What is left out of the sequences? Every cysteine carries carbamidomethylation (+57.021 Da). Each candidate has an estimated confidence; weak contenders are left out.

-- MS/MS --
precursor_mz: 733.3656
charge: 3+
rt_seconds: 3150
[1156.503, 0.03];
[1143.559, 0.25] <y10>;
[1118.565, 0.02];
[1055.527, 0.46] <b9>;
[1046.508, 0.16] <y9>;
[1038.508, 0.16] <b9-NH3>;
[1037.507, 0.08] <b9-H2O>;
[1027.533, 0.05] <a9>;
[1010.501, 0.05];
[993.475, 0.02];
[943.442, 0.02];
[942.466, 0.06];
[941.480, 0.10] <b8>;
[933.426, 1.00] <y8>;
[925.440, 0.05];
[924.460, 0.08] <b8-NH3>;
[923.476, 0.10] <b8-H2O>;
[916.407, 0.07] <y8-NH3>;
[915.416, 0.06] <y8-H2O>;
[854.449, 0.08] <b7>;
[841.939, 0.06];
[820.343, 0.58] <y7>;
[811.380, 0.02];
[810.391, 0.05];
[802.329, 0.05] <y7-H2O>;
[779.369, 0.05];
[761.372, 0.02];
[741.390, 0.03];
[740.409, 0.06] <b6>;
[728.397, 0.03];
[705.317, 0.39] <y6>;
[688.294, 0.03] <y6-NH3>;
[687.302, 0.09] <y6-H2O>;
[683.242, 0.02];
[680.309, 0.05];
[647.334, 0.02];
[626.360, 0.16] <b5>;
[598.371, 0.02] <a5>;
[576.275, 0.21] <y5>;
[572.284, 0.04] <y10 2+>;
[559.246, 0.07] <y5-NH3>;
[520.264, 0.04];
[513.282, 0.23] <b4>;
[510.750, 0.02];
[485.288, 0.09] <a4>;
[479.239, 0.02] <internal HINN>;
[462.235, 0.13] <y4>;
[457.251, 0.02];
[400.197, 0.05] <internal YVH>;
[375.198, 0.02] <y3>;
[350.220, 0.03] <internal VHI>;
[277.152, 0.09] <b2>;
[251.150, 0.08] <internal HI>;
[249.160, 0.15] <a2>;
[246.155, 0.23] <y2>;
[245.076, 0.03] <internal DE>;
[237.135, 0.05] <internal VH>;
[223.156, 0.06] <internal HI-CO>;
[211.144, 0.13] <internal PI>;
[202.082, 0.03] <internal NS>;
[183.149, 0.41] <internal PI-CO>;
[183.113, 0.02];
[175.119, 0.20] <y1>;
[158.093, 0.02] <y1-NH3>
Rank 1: IYVHINNSNPILDENSEAR
Match probability: 99%
Modified residues: none | Calculated mass: 2197.0764 Da | Precursor error: -0.6 ppm | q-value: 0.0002

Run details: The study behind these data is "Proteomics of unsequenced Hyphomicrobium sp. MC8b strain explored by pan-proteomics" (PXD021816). The biological material was derived from Hyphomicrobium sp. MC8b. Experimental condition: strain: MC8b; material: cells; medium: mineral minimal medium; time: exponential phase; genome: PRJEB40967. Peptides were produced with trypsin as the protease. Instrument | Q Exactive HF.